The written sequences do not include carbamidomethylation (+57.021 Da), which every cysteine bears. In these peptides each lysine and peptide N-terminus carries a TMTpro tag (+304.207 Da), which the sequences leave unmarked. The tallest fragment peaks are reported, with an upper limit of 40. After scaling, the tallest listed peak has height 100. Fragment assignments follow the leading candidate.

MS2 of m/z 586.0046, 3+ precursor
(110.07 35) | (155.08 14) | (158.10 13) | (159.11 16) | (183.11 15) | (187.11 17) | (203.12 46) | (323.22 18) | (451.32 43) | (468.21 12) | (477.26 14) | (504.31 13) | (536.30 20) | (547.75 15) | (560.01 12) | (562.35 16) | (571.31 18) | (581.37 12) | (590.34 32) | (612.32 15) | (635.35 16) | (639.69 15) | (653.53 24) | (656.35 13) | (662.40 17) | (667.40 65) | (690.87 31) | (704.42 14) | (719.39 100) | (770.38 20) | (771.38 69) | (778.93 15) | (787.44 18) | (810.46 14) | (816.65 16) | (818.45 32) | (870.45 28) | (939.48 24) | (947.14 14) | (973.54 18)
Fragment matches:
- 719.39: b4
- 667.40: y3
- 451.32: y1
- 590.34: b3
- 818.45: b5
- 562.35: a3
- 477.26: b2
Matches:
1. GDLEVATVSEK (confident)
PTMs: only the fixed ones
Error: +0.5 ppm
Share of listed intensity explained: 31%
Protein match: Isoform 3 of CAP-Gly domain-containing linker protein 1 (CLIP1, P30622-2)
Residues: 453-463
Species: Homo sapiens
Precursor neutral mass: 1754.992 Da

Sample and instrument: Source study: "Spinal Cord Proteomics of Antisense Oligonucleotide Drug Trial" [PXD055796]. Material from Homo sapiens was analysed. Enzymatic digestion was performed using trypsin. Run on Orbitrap Astral, fragmented with HCD.